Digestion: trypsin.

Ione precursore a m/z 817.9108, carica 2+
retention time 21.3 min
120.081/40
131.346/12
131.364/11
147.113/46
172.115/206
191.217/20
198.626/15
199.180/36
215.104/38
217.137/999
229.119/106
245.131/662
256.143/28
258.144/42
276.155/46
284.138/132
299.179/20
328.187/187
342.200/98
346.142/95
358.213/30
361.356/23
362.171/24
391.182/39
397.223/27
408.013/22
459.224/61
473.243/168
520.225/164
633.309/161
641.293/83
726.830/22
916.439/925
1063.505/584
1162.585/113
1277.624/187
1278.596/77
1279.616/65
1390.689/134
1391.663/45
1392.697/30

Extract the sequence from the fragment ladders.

Neutral precursor mass: 1633.807 Da, from m/z 817.9108 at charge 2+.

y ions, from the C-terminus, starting at water plus a proton (19.018):
y1 147.113: +128.095 = K
y2 276.155: +129.042 = E
y3 391.182: +115.027 = D
y4 520.225: +129.043 = E
y5 633.309: +113.084 = L/I
y7 916.439: +283.130 = perhaps P + W (order unknown)
y8 1063.505: +147.066 = F
y9 1162.585: +99.080 = V
y11 1390.689: +228.104 = perhaps D + L/I, or E + V, or M + P, or N + N (order unknown)
Beyond the last y ion, up to the whole peptide (MH+): 244.13 = perhaps F + P, or L/I + M (order unknown)

In the b series, reading runs from the N-terminus and begins at a proton (1.007):
b2 245.131: +244.124 = perhaps F + P, or L/I + M (order unknown)
b3 358.213: +113.082 = L/I
b4 473.243: +115.030 = D

Sequence with mass gaps: <gap 244.124>LDVF<gap 283.130>LEDEK. L is written for L/I.

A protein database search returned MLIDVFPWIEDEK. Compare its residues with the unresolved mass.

The gap of 244.124 is ML, calculated 244.125.
The gap of 283.130 is PW, calculated 283.132.
Calculated mass 1633.806 Da; observed 1633.807 Da.

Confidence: high, 99%
Identified fragments:
a2	217.137
y7	916.439
b2	245.131
y8	1063.505
int(IDV)	328.187
b4	473.243
y4	520.225
y5	633.309
y11	1390.689
int(PW)	284.138
y9	1162.585
int(ID)	229.119
int(LID)	342.200
int(PWIED)	641.293
int(DVFP)	459.224
y2	276.155
y1	147.113
y2-H2O	258.144
imm(F)	120.081
y3	391.182
int(DV)	215.104
b3	358.213
int(PW-CO)	256.143
int(PWI)	397.223
int(DVF)	362.171